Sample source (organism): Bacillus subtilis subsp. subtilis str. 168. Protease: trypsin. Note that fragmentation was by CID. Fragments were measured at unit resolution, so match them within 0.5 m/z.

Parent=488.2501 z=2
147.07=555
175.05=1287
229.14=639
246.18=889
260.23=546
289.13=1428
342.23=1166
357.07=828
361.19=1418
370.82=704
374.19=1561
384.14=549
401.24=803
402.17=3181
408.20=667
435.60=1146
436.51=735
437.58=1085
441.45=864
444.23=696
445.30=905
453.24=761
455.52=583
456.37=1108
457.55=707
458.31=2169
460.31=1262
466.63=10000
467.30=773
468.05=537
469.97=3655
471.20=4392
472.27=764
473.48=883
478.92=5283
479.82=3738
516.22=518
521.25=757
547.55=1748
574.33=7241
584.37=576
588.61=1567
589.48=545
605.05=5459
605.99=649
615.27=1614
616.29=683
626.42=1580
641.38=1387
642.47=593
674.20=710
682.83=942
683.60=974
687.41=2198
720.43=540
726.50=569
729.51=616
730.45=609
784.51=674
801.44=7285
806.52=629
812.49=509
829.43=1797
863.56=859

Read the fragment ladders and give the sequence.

The neutral mass of the precursor (m/z 488.2501, 2+) is 974.486 Da.

Take water plus a proton (19.018) as the start and read the y series from the C-terminus:
y2 246.18: +227.16 = a gap consistent with A + R, or K/Q + V, or L/I + N
y3 361.19: +115.01 = D
y4 460.31: +99.12 = V
y5 574.33: +114.02 = N
y6 687.41: +113.08 = L/I
y7 801.44: +114.03 = N
MH+ exceeds the last y ion by 174.05, corresponding to a gap consistent with S + S

b ions: N-terminus first, starting mass one proton (1.007):
b? 175.05: +174.04 = a gap consistent with S + S
b? 289.13: +114.08 = N
b? 402.17: +113.04 = L/I
b? 516.22: +114.05 = N
b? 615.27: +99.05 = V
b? 829.43: +214.16 = a gap consistent with D + V, or L/I + T
The whole peptide (MH+ - H2O) lies 128.05 above the last b ion, matching K/Q

Between the cleavages of b 829.43 and y 246.18, by the precursor mass: 99.11 = V

Putting the steps together: <174.04>NLNVDV(K/Q). This is not a full sequence. L = Leu or Ile.

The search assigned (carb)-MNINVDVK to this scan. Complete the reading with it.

(carb)-M weighs 174.046, for the gap of 174.04.
Whole peptide: calculated 974.486 Da, measured 974.486.

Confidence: 0.90
Assignments: 175.05 -> b1 | 229.14 -> y2-NH3 | 246.18 -> y2 | 289.13 -> b2 | 361.19 -> y3 | 374.19 -> a3 | 384.14 -> b3-H2O | 401.24 -> y7²⁺ | 402.17 -> b3 | 460.31 -> y4 | 478.92 -> prec-H2O²⁺ | 516.22 -> b4 | 574.33 -> y5 | 615.27 -> b5 | 616.29 -> b5 13C | 687.41 -> y6 | 784.51 -> y7-NH3 | 801.44 -> y7 | 812.49 -> b7-NH3 | 829.43 -> b7